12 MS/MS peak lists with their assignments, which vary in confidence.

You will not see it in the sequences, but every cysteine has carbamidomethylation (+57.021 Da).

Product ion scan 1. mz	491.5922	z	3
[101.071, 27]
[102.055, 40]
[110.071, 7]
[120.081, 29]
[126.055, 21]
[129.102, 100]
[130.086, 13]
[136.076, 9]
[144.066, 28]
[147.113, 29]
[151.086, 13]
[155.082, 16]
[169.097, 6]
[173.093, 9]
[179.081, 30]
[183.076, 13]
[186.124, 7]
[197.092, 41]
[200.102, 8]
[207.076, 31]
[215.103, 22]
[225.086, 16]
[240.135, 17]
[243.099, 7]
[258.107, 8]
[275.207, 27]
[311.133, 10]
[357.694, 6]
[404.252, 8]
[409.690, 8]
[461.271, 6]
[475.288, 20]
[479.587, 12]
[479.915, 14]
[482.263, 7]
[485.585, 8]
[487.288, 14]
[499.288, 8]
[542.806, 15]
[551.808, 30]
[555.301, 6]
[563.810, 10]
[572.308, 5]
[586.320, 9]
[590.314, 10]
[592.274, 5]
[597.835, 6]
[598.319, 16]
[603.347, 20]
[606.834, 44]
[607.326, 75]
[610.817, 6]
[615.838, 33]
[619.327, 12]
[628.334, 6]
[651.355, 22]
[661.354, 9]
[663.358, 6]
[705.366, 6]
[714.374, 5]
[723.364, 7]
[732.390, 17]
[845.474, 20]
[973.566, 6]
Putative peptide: [Acetyl]-EAQEKLEQAEKK
P(correct): 99%
Precursor error: +2.0 ppm | Bonds covered: 11 of 11 | Order not fixed by the main ion series: none
Peak annotations: 147.113 is y1, 275.207 is y2, 404.252 is y3, 475.288 is y4, 603.347 is y5, 732.390 is y6, 845.474 is y7, 973.566 is y8, 487.288 is y8 2+, 551.808 is y9 2+, 615.838 is y10 2+, 651.355 is y11 2+, 243.099 is b2, 129.102 is y1-H2O, 130.086 is y1-NH3, 586.320 is y5-NH3, 714.374 is y6-H2O, 357.694 is y6-H2O 2+, 542.806 is y9-H2O 2+, 606.834 is y10-H2O 2+, 607.326 is y10-NH3 2+, 225.086 is b2-H2O, 723.364 is b6-H2O, 144.066 is a1, 215.103 is a2, 485.585 is parent-H2O 3+, 200.102 is AQ internal, 258.107 is QE internal, 499.288 is QEKL internal, 101.071 is Q immonium, 102.055 is E immonium

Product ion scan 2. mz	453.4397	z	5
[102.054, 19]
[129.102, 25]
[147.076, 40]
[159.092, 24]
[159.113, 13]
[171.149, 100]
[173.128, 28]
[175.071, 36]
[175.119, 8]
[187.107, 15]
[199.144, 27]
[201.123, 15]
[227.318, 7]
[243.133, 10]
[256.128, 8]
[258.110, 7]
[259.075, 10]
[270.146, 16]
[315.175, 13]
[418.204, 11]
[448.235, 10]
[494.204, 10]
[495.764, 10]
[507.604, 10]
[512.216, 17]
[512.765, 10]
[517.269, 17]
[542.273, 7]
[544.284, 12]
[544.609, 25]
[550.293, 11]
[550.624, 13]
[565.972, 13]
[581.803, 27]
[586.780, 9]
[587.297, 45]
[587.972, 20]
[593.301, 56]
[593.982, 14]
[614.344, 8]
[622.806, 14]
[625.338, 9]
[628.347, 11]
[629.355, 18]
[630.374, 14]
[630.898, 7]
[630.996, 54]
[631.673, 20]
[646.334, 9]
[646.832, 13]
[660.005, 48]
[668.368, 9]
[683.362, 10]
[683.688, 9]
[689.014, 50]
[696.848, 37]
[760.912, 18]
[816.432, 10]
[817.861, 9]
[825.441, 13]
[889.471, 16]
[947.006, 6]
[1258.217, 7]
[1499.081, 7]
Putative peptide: VVSSIEQKTEGAEKKQQM[Oxidation]AR
P(correct): 99%
Precursor error: -0.7 ppm | Bonds covered: 10 of 19 | Order not fixed by the main ion series: G11-A19
Peak annotations: 175.119 is y1, 581.803 is y10 2+, 646.334 is y11 2+, 696.848 is y12 2+, 507.604 is y13 3+, 550.293 is y14 3+, 593.301 is y15 3+, 630.996 is y16 3+, 660.005 is y17 3+, 689.014 is y18 3+, 199.144 is b2, 544.284 is y9-H2O 2+, 171.149 is a2, 258.110 is EGA internal, 102.054 is E immonium, 550.624 is y14 3+ isotope, 646.832 is y11 2+ isotope

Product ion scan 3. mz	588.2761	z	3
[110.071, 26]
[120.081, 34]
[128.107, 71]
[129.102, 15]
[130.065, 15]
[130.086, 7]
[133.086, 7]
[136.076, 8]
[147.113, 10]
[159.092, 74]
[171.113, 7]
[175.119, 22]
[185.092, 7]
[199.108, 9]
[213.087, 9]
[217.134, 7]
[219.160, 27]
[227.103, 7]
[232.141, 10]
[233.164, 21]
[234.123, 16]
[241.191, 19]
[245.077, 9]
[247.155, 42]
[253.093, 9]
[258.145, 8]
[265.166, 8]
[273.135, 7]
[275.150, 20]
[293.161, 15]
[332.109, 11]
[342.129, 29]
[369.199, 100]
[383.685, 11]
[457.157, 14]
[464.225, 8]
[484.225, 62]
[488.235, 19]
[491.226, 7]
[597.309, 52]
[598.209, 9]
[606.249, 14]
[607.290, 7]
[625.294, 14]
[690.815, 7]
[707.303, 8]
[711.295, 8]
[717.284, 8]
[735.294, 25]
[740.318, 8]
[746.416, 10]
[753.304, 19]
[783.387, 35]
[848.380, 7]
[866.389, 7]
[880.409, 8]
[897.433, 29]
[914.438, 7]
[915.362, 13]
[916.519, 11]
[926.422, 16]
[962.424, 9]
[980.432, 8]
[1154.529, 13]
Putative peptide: [Acetyl]-LHTDDELNWLDHGR
P(correct): 99%
Precursor error: -0.3 ppm | Bonds covered: 9 of 13 | Order not fixed by the main ion series: L1-H2, T3-E6
Peak annotations: 175.119 is y1, 232.141 is y2, 369.199 is y3, 484.225 is y4, 597.309 is y5, 783.387 is y6, 897.433 is y7, 293.161 is b2, 753.304 is b6, 866.389 is b7, 980.432 is b8, 383.685 is y6-NH3 2+, 880.409 is y7-NH3, 275.150 is b2-H2O, 491.226 is b4-H2O, 606.249 is b5-H2O, 735.294 is b6-H2O, 848.380 is b7-H2O, 962.424 is b8-H2O, 128.107 is a1, 265.166 is a2, 245.077 is DE internal, 253.093 is DH internal, 332.109 is TDD internal, 110.071 is H immonium, 159.092 is W immonium

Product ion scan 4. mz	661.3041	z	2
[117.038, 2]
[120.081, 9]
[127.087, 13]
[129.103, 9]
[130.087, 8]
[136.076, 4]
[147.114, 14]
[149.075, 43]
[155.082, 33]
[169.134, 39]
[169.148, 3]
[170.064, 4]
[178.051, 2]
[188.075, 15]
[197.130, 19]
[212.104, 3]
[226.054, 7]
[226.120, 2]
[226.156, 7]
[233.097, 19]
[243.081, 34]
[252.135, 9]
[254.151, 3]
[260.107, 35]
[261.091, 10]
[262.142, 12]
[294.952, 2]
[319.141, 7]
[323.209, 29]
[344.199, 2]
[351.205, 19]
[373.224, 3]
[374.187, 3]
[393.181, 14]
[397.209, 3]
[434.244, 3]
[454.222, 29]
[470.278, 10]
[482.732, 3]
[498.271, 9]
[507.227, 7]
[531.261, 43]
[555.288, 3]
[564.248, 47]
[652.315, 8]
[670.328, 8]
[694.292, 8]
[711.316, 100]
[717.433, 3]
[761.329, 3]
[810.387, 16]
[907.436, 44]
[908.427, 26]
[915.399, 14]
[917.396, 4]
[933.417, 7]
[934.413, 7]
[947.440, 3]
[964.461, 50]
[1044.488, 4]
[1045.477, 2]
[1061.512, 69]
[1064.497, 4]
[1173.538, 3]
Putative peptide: MQPGPVFGNMDK with an M+1 precursor
P(correct): 80%
Other contenders: MQ[Deamidated]PGPVFGNMDK, probability 10%
The extra dalton could be deamidation or an isotope peak.
Peak annotations (top candidate): 147.114 is y1, 262.142 is y2, 393.181 is y3, 507.227 is y4, 564.248 is y5, 711.316 is y6, 810.387 is y7, 907.436 is y8, 454.222 is y8 2+, 964.461 is y9, 482.732 is y9 2+, 1061.512 is y10, 531.261 is y10 2+, 260.107 is b2, 129.103 is y1-H2O, 130.087 is y1-NH3, 694.292 is y6-NH3, 947.440 is y9-NH3, 1044.488 is y10-NH3, 243.081 is b2-NH3, 127.087 is PG-CO internal, 155.082 is PG internal, 169.134 is PV-CO internal, 197.130 is PV internal, 226.120 is QP internal, 252.135 is PGP internal, 254.151 is GPV internal, 319.141 is FGN internal, 344.199 is PVF internal, 351.205 is PGPV internal, 498.271 is PGPVF internal, 120.081 is F immonium

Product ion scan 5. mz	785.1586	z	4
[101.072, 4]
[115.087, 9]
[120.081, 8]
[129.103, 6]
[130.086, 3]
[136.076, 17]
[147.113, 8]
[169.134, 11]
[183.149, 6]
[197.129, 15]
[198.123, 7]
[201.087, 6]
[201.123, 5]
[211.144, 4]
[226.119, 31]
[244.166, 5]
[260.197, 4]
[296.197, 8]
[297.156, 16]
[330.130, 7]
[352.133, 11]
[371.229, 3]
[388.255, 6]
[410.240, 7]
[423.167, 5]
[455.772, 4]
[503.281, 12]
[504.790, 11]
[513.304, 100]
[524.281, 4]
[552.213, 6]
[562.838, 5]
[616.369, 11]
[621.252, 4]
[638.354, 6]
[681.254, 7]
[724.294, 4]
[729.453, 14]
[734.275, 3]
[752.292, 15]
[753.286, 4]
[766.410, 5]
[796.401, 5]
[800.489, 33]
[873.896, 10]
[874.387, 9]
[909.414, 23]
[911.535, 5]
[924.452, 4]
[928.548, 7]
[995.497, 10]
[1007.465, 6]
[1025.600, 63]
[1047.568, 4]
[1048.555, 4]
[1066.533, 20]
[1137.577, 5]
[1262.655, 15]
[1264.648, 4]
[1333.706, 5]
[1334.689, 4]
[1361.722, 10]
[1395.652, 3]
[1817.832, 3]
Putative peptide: MGYAEEAPYDAIHVGAAAPVVPQALIDQLK
P(correct): 99%
Precursor error: +4.8 ppm | Bonds covered: 17 of 29 | Order not fixed by the main ion series: M1-Y3, P8-A17, P19-V20
Peak annotations: 147.113 is y1, 260.197 is y2, 388.255 is y3, 503.281 is y4, 616.369 is y5, 729.453 is y6, 800.489 is y7, 928.548 is y8, 1025.600 is y9, 513.304 is y9 2+, 562.838 is y10 2+, 352.133 is b3, 423.167 is b4, 552.213 is b5, 681.254 is b6, 752.292 is b7, 873.896 is b17 2+, 1817.832 is b18, 909.414 is b18 2+, 1007.465 is b20 2+, 129.103 is y1-H2O, 130.086 is y1-NH3, 371.229 is y3-NH3, 455.772 is y8-H2O 2+, 504.790 is y9-NH3 2+, 724.294 is a7, 169.134 is PV-CO internal, 197.129 is PV internal, 198.123 is PQ-CO internal, 201.087 is AE internal, 226.119 is PQ internal, 296.197 is PVV internal, 297.156 is PQA internal, 330.130 is AEE internal, 410.240 is PQAL internal, 638.354 is PQALID internal, 101.072 is Q immonium, 136.076 is Y immonium

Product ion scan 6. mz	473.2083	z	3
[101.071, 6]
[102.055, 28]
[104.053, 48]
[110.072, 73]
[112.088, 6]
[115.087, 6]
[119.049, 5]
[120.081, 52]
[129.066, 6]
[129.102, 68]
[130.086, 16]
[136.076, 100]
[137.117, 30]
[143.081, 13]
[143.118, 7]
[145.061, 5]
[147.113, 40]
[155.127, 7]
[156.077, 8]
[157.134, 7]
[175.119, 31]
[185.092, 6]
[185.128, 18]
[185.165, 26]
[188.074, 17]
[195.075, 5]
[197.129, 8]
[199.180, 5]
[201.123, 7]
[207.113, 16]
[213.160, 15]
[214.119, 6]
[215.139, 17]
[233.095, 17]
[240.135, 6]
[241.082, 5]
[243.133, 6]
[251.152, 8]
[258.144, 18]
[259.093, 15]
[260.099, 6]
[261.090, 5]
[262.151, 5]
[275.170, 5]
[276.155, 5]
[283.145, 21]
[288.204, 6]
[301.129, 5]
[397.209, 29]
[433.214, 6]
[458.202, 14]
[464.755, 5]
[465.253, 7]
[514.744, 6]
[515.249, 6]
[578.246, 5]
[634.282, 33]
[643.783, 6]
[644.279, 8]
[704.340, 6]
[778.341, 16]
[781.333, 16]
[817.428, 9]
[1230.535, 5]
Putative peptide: MEELHN[Deamidated]QEMQK
P(correct): 40%
Other contenders: MEELHNQ[Deamidated]EMQK, probability 30%; MEELHNQEMQ[Deamidated]K, probability 25%
The site of the modification is ambiguous.
Peak annotations (top candidate): 147.113 is y1, 275.170 is y2, 778.341 is y6, 458.202 is y7 2+, 514.744 is y8 2+, 643.783 is y10 2+, 261.090 is b2, 129.102 is y1-H2O, 130.086 is y1-NH3, 258.144 is y2-NH3, 233.095 is a2, 101.071 is Q immonium, 102.055 is E immonium, 104.053 is M immonium, 110.072 is H immonium, 515.249 is y8 2+ isotope, 644.279 is y10 2+ isotope

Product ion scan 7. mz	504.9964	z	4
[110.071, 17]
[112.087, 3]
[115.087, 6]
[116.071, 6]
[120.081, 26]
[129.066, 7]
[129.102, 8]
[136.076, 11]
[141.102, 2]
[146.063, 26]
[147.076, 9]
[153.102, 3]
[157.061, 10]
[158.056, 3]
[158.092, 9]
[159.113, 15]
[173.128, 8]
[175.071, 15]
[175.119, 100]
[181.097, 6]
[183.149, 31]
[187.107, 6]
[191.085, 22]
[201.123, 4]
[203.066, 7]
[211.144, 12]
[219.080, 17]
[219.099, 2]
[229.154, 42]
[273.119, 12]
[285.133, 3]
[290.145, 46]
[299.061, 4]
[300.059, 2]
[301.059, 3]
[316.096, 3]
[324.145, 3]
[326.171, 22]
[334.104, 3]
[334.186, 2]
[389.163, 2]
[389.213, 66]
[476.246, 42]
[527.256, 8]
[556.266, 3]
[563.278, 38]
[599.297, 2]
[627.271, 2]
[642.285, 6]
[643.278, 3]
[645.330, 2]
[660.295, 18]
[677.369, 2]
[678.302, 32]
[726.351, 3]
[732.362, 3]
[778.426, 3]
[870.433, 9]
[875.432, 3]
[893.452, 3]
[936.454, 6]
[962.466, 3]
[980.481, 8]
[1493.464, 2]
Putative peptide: MSDLTPVHFTPLDSSVDR
P(correct): 90%
Precursor error: -2.8 ppm | Bonds covered: 8 of 17 | Order not fixed by the main ion series: M1-S2, L4-L12
Peak annotations: 175.119 is y1, 290.145 is y2, 389.213 is y3, 476.246 is y4, 563.278 is y5, 678.302 is y6, 219.080 is b2, 334.104 is b3, 158.092 is y1-NH3, 273.119 is y2-NH3, 660.295 is y6-H2O, 870.433 is y8-H2O, 316.096 is b3-H2O, 726.351 is b7-H2O, 556.266 is b10-H2O 2+, 191.085 is a2, 147.076 is SS-CO internal, 157.061 is SS-H2O internal, 159.113 is SV-CO internal, 175.071 is SS internal, 183.149 is PL-CO internal, 187.107 is SV internal, 203.066 is SD internal, 211.144 is PL internal, 285.133 is HF internal, 326.171 is PLD internal, 334.186 is PVH internal, 389.163 is DSSV internal, 110.071 is H immonium, 112.087 is R-NH3 immonium, 120.081 is F immonium

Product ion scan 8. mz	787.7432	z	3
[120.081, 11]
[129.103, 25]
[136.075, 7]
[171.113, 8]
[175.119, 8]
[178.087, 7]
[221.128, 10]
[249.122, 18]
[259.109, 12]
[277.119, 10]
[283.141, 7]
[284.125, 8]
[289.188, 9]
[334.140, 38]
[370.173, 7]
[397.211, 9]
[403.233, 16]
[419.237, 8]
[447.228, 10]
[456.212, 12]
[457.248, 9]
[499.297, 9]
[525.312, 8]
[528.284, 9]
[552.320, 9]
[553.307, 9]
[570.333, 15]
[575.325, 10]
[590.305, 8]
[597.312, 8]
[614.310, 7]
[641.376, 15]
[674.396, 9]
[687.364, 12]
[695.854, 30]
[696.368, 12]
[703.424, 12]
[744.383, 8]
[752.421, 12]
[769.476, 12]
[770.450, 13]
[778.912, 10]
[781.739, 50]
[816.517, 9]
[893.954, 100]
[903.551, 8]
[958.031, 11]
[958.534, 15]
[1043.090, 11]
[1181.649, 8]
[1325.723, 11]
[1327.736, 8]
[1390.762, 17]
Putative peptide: [Acetyl]-YAGLKPGELPTCESLKDTIAR
P(correct): 90%
Precursor error: +1.3 ppm | Bonds covered: 7 of 20 | Order not fixed by the main ion series: Y1-A2, P6-L9, P10-K16, D17-A20
Peak annotations: 175.119 is y1, 695.854 is y12 2+, 277.119 is b2, 334.140 is b3, 447.228 is b4, 575.325 is b5, 893.954 is b16 2+, 259.109 is b2-H2O, 178.087 is a1, 249.122 is a2, 781.739 is parent-H2O 3+, 171.113 is GL internal, 284.125 is PGE internal, 397.211 is PGEL internal, 136.075 is Y immonium

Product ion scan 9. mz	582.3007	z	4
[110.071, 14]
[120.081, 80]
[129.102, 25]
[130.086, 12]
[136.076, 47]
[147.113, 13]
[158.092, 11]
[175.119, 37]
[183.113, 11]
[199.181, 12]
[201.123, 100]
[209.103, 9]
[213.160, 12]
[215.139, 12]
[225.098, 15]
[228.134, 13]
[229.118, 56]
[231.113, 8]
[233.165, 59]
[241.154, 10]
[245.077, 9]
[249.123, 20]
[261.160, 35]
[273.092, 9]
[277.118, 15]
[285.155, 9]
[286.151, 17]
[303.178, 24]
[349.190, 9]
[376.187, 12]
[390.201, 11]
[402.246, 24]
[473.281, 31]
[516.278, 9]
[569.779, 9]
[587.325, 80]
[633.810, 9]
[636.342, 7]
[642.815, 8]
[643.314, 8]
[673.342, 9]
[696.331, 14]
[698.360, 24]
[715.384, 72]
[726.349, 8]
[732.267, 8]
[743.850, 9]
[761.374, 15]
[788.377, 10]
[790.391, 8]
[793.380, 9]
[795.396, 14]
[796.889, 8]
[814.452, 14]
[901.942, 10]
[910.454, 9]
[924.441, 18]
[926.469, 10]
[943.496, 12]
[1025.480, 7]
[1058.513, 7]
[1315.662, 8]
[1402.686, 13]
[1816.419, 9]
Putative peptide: VEFLLNAHSSK[Acetyl]DEVQNAVQR
P(correct): 90%
Other contenders: [Acetyl]-VEFLLNAHSSKDEVQNAVQR, probability 5%
The site of the modification is ambiguous.
Precursor error: +1.0 ppm | Bonds covered: 13 of 19 | Order not fixed by the main ion series: V1-E2, L4-H8, S10-K11
Peak annotations (top candidate): 175.119 is y1, 303.178 is y2, 402.246 is y3, 473.281 is y4, 587.325 is y5, 715.384 is y6, 814.452 is y7, 943.496 is y8, 1058.513 is y9, 1315.662 is y11, 1402.686 is y12, 229.118 is b2, 376.187 is b3, 158.092 is y1-NH3, 286.151 is y2-NH3, 698.360 is y6-NH3, 926.469 is y8-NH3, 761.374 is y13-H2O 2+, 796.889 is y14-H2O 2+, 910.454 is y16-H2O 2+, 201.123 is a2, 209.103 is AH internal, 225.098 is HS internal, 228.134 is LN internal, 233.165 is FL-CO internal, 245.077 is DE internal, 249.123 is EF-CO internal, 261.160 is FL internal, 277.118 is EF internal, 285.155 is NAV internal, 390.201 is EFL internal, 110.071 is H immonium, 120.081 is F immonium

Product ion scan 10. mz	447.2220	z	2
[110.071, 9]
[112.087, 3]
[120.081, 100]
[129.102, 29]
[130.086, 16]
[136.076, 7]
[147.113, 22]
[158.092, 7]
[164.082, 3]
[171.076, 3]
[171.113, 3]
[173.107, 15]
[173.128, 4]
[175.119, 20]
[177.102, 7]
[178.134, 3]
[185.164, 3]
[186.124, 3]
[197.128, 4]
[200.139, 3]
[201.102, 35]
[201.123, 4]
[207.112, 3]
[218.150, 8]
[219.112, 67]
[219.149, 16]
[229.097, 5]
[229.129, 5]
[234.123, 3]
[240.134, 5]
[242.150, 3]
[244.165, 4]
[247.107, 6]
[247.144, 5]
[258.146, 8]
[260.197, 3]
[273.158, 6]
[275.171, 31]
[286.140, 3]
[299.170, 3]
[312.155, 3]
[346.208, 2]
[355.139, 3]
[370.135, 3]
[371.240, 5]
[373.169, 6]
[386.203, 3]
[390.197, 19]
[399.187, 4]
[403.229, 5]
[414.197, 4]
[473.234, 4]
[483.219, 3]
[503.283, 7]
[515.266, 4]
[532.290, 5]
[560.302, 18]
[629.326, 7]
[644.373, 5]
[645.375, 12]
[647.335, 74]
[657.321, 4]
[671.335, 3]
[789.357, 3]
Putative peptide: [Acetyl]-GFSGLDGAK
P(correct): 99%
Precursor error: +0.4 ppm | Bonds covered: 7 of 8 | Order not fixed by the main ion series: G1-F2
Peak annotations: 147.113 is y1, 218.150 is y2, 275.171 is y3, 390.197 is y4, 503.283 is y5, 560.302 is y6, 647.335 is y7, 247.107 is b2, 129.102 is y1-H2O, 130.086 is y1-NH3, 200.139 is y2-H2O, 201.123 is y2-NH3, 258.146 is y3-NH3, 373.169 is y4-NH3, 629.326 is y7-H2O, 229.097 is b2-H2O, 219.112 is a2, 171.113 is GL internal, 286.140 is GLD internal, 120.081 is F immonium

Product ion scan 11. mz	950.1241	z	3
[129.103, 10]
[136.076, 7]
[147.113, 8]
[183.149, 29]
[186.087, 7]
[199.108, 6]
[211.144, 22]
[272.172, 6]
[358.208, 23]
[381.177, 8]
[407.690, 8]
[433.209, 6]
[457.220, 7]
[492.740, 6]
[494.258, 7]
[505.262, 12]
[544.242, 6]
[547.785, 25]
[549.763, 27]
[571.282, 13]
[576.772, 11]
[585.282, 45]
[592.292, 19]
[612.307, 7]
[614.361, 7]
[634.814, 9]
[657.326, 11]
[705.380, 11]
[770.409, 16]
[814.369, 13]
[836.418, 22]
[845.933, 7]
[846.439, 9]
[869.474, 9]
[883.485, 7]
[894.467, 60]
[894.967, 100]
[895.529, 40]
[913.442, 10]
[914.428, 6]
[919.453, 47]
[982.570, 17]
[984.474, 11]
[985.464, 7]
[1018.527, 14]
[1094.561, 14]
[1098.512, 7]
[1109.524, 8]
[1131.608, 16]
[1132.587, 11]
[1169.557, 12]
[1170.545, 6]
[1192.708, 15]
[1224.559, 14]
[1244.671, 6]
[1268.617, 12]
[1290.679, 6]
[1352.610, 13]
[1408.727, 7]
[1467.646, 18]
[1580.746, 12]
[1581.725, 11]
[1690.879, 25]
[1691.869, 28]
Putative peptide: PTRAEGSDVANAVLDGADCIMLSGETAK
P(correct): 99%
Precursor error: +4.4 ppm | Bonds covered: 17 of 27 | Order not fixed by the main ion series: P1-T2, R3-G6, S7-D8, G16-A17, C19-I20, G24-A27
Peak annotations: 147.113 is y1, 505.262 is y5, 592.292 is y6, 705.380 is y7, 836.418 is y8, 1109.524 is y10, 1224.559 is y11, 1352.610 is y13, 1467.646 is y14, 1580.746 is y15, 199.108 is b2, 612.307 is b6, 814.369 is b8, 407.690 is b8 2+, 913.442 is b9, 457.220 is b9 2+, 984.474 is b10, 492.740 is b10 2+, 1098.512 is b11, 549.763 is b11 2+, 1169.557 is b12, 585.282 is b12 2+, 1268.617 is b13, 634.814 is b13 2+, 129.103 is y1-H2O, 576.772 is b12-NH3 2+

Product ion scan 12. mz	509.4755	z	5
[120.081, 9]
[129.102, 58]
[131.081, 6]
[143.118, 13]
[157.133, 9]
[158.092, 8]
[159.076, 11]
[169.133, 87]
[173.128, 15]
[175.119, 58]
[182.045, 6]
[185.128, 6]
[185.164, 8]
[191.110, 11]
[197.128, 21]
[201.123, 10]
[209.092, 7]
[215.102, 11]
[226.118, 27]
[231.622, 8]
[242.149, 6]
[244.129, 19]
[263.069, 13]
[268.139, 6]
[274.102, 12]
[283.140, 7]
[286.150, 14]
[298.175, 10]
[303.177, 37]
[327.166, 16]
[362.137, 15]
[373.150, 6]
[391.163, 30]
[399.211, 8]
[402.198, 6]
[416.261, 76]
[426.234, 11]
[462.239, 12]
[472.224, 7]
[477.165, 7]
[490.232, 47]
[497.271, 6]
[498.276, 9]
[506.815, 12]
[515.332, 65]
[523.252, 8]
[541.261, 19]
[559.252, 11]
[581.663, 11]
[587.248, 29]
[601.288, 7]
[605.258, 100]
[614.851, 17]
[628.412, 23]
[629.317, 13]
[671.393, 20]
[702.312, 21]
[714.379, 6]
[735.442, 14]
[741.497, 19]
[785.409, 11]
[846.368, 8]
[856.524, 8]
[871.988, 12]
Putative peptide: KDM[Oxidation]VDPVTGDKLTDRDIIVLQR
P(correct): 99%
Precursor error: -0.5 ppm | Bonds covered: 17 of 21 | Order not fixed by the main ion series: K1-D2, T8-D10, T13-D14
Peak annotations: 175.119 is y1, 303.177 is y2, 416.261 is y3, 515.332 is y4, 628.412 is y5, 741.497 is y6, 856.524 is y7, 506.815 is y8 2+, 614.851 is y10 2+, 671.393 is y11 2+, 735.442 is y12 2+, 871.988 is y15 2+, 581.663 is y15 3+, 244.129 is b2, 391.163 is b3, 490.232 is b4, 605.258 is b5, 702.312 is b6, 158.092 is y1-NH3, 286.150 is y2-NH3, 226.118 is b2-H2O, 327.166 is b3-CH4SO, 373.150 is b3-H2O, 426.234 is b4-CH4SO, 472.224 is b4-H2O, 541.261 is b5-CH4SO, 587.248 is b5-H2O, 462.239 is a4, 131.081 is TG-CO internal, 159.076 is TG internal, 169.133 is PV-CO internal, 173.128 is VT-CO internal, 197.128 is PV internal, 201.123 is VT internal, 215.102 is VD internal, 242.149 is LQ internal, 263.069 is DM[Oxidation] internal, 274.102 is TGD internal, 298.175 is PVT internal, 362.137 is DM[Oxidation]V internal, 402.198 is TGDK internal, 477.165 is DM[Oxidation]VD internal

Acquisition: The sample analysed here came from Homo sapiens. The digesting enzyme was trypsin. Fragmented using HCD.